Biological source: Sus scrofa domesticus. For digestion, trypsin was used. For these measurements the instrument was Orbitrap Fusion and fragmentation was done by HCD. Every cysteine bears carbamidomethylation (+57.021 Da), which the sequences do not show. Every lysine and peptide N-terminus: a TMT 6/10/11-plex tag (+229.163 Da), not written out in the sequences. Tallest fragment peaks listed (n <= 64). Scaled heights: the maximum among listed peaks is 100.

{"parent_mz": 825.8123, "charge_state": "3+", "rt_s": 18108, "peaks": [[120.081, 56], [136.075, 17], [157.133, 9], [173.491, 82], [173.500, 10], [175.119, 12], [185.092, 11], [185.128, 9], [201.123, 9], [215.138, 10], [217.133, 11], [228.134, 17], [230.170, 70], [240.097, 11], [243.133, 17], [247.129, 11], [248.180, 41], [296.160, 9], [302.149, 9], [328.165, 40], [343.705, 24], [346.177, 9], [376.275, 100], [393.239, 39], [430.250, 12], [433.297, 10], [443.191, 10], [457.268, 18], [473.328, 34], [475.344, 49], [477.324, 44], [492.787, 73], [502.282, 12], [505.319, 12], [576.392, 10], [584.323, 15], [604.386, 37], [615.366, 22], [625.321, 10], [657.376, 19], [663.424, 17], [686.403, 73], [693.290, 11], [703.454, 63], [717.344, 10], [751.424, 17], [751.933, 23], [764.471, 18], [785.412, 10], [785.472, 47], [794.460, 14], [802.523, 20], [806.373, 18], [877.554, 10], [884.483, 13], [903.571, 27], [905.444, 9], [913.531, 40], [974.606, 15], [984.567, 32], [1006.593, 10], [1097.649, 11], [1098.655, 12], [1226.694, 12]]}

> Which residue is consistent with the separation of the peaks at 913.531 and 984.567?
gap=71.036; residue=alanine (A); residue mass=71.037

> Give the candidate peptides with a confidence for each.
SGQLAVQALEQFATVVEVK (99%)

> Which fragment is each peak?
120.081 immonium F, 230.170 whole tag, 376.275 y1, 475.344 y2, 502.282 b3, 604.386 y3, 615.366 b4, 686.403 b5, 703.454 y4, 785.472 b6, 802.523 y5, 903.571 y6, 913.531 b7, 974.606 y7, 984.567 b8, 1097.649 b9, 1098.655 b9 isotope, 1226.694 b10

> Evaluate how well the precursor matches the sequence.
Compared with the calculated m/z (825.8123), the error amounts to 0.0 ppm.

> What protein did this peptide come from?
Very long-chain specific acyl-CoA dehydrogenase, mitochondrial (ACADVL, A0A0B8RTA8), residues 529 to 547.

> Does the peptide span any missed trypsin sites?
No missed sites.

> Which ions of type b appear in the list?
b3, b4, b5, b6, b7, b8, b9 and b10.